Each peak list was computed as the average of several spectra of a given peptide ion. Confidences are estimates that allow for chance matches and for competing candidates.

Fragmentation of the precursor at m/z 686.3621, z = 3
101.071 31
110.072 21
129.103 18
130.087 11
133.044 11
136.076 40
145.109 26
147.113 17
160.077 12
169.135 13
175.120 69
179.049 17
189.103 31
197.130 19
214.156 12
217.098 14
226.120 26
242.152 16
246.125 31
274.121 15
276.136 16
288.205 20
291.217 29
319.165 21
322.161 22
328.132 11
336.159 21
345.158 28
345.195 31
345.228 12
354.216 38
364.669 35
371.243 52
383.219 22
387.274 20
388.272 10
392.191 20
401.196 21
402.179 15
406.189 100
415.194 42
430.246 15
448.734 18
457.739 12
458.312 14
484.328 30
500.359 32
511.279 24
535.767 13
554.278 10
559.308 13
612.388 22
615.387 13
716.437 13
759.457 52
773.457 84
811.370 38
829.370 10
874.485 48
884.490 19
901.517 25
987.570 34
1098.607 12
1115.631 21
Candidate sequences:
1. [iTRAQ4plex]-THQC[Carbamidomethyl]GTIQLDFQLPVR - very high
Modifications: an iTRAQ 4-plex tag on the N-terminus and carbamidomethylation on C4; Molecular formula: C87[13C]3H145N26[15N]O26S; Monoisotopic mass: 2056.0646 Da; Intensity explained: 52%
Ions assigned:
175.120 → y1 +R
371.243 → y3 +PV
484.328 → y4 +L
612.388 → y5 +Q
759.457 → y6 +F
874.485 → y7 +D
987.570 → y8 +L
1115.631 → y9 +Q
383.219 → b2 +[iTRAQ4plex]-TH
511.279 → b3 +Q
336.159 → b4^2 +C[Carbamidomethyl]
364.669 → b5^2 +G
415.194 → b6^2 +T
535.767 → b8^2 +IQ
354.216 → y3-NH3
1098.607 → y9-NH3
811.370 → b6-H2O
406.189 → b6-H2O^2
169.135 → internal PV-CO
197.130 → internal PV
214.156 → internal IQ-CO
242.152 → internal IQ
276.136 → internal FQ
101.071 → immonium Q
110.072 → immonium H
133.044 → immonium C(cam)
145.109 → tag ion

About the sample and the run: Sample origin: Plasmodium falciparum. Peptide fragmentation: HCD.